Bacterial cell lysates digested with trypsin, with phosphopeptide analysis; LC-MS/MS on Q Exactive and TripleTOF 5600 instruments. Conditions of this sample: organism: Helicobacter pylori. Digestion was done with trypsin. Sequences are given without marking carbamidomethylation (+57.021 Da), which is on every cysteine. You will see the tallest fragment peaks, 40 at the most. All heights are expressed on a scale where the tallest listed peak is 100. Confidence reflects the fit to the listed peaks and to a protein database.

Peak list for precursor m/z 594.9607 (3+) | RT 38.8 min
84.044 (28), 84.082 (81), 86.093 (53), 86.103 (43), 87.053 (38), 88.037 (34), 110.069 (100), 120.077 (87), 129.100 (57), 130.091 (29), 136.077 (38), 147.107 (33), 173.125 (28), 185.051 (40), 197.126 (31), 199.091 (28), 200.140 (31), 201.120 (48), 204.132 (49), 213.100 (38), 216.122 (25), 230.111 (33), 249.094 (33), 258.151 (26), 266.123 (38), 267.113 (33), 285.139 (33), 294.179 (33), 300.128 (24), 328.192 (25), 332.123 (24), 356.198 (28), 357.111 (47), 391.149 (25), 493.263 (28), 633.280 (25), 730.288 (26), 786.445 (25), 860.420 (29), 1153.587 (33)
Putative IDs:
  SNNNSIGYFHQNIFK [90%]
Mods: none | Chemical formula: C80H115N23O24 | Calculated mass: 1781.8485 Da | Precursor mass error: +6.6 ppm | Intensity explained: 48% | Cleavages seen: 5 of 14 | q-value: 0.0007 | Stretches of unproven order: S1-I6, G7-F9, H10-N12
Ions assigned: imm Q-NH3 84.044, imm K-NH3 84.082, imm L/I 86.093, imm N 87.053, imm H 110.069, imm F 120.077, y1-H2O 129.100, y1-NH3 130.091, imm Y 136.077, y1 147.107, b2-NH3 185.051, y3²⁺ 204.132, y2 294.179, y6 786.445, y9 1153.587